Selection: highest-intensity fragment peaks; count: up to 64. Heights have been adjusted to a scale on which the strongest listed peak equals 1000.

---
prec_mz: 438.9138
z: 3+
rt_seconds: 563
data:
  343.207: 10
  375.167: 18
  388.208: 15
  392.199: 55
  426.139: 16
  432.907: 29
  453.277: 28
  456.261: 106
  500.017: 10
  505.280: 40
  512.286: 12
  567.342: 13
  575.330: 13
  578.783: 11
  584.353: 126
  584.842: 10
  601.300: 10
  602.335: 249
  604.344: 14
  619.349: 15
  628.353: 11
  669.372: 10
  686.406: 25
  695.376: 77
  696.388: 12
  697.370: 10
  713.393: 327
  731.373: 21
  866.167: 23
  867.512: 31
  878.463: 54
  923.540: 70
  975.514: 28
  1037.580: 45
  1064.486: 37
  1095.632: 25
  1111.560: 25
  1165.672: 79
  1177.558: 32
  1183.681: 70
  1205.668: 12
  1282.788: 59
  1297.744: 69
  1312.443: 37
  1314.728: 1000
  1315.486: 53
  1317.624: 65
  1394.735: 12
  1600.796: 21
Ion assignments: 375.167: y3-NH3, 392.199: y3, 432.907: p-H2O+++, 453.277: b8-H2O++, 456.261: b4, 505.280: y4, 584.353: b5, 602.335: y5, 695.376: b6-H2O, 696.388: b6-H2O iso1, 713.393: b6, 731.373: y6, 923.540: b8, 1037.580: b9, 1165.672: b10, 1314.728: p
Best candidate: RVAEKEPINKM
Estimated probability: 0.99
Modifications: none
Calculated mass: 1313.7126 Da
Share of listed intensity explained: 73%
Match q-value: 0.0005
Protein: Active breakpoint cluster region-related protein (ABR, Q12979)
Location: 781-791
Species: Homo sapiens
Neutral mass: 1313.720 Da
Order not fixed by the main ion series: R1-E4

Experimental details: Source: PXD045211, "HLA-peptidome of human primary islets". The sample originates from Homo sapiens. Islets lysed by bead beating in IGEPAL buffer; HLA-I complexes immunoprecipitated with W6/32 beads, peptides acid-eluted, 5 kDa filtered, C18 cleaned; nanoElute Aurora C18 60 min gradient on timsTOF SCP, DDA-PASEF. Sample conditions: material: pancreatic islets; clinical group: non-diabetic donor; treatment: none (untreated); extract: HLA class I-bound peptides (W6/32 immunoprecipitation). Protease: none. The instrument was timsTOF SCP.